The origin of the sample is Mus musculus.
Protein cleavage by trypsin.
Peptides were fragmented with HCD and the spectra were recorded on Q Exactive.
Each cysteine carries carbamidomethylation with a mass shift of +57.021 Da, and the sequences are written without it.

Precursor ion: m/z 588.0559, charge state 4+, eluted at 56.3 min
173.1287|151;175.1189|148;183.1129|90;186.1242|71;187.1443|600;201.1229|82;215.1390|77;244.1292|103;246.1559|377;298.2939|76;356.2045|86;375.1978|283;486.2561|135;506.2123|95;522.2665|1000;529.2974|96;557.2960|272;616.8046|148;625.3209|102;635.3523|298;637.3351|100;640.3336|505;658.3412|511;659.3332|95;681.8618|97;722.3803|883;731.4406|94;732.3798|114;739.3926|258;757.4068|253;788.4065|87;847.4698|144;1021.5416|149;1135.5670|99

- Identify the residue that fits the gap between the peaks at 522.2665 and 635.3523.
  For a gap of 113.0858, the match is leucine or isoleucine (L/I), with residue mass 113.0841.

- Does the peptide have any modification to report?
  Yes. Modification(s): a diglycine remnant of ubiquitin on K14.

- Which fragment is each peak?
  175.1189 y(1) +R
246.1559 y(2) +A
375.1978 y(3) +E
522.2665 y(4) +F
635.3523 y(5) +I
722.3803 y(6) +S
1021.5416 y(8) +GK(gg)
625.3209 y(10) 2+ +NN
681.8618 y(11) 2+ +I
732.3798 y(12) 2+ +T
244.1292 b(2) +KD
486.2561 b(4) +EI
557.2960 b(5) +A
658.3412 b(6) +T
757.4068 b(7) +V
616.8046 y(10)-NH3 2+
640.3336 b(6)-H2O
739.3926 b(7)-H2O
529.2974 a(5)
173.1287 int. TV-CO
183.1129 int. TV-H2O
187.1443 int. TI-CO
201.1229 int. TV
215.1390 int. TI

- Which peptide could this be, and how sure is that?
  KDEIATVETINNGK(gg)SIFEAR (prob. 99%)